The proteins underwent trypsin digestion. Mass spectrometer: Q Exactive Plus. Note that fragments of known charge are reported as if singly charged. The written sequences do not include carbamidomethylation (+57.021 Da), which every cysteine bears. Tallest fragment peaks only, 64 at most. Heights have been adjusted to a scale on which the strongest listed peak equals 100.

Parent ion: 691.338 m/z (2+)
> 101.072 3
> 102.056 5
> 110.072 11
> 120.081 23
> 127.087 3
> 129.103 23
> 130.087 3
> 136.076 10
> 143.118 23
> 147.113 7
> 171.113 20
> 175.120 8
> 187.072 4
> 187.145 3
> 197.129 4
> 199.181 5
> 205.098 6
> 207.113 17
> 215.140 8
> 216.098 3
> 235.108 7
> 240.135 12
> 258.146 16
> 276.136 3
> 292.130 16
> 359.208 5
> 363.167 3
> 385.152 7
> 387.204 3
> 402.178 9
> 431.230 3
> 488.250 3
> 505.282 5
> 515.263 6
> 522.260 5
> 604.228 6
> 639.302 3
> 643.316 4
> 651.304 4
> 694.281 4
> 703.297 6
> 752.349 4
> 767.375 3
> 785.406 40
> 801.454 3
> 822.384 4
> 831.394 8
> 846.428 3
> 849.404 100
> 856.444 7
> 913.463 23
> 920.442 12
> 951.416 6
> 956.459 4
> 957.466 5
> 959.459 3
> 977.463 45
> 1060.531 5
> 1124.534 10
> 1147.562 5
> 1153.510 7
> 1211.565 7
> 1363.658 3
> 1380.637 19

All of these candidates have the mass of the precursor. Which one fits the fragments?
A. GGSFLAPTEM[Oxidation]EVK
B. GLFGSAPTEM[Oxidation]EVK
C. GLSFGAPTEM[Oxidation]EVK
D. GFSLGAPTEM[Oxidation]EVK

C

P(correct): 99%
Marked peaks: 102.06 -> immonium E; 120.08 -> immonium F; 129.10 -> y1-18; 130.09 -> y1-17; 143.12 -> a2; 147.11 -> y1; 171.11 -> b2; 205.10 -> internal FG; 207.11 -> internal SF-28; 235.11 -> internal SF; 240.14 -> b3-18; 258.15 -> b3; 276.14 -> internal FGA; 292.13 -> internal SFG; 363.17 -> internal SFGA; 387.20 -> b4-18; 515.26 -> b6-18; 522.26 -> y4; 604.23 -> internal PTEM[Oxidation]E; 651.30 -> y5; 703.30 -> internal PTEM[Oxidation]EV; 752.35 -> y6; 785.41 -> y7-64; 831.39 -> y7-18; 849.40 -> y7; 856.44 -> y8-64; 913.46 -> y9-64; 920.44 -> y8; 959.46 -> y9-18; 977.46 -> y9; 1060.53 -> y10-64; 1124.53 -> y10; 1147.56 -> y11-64; 1211.57 -> y11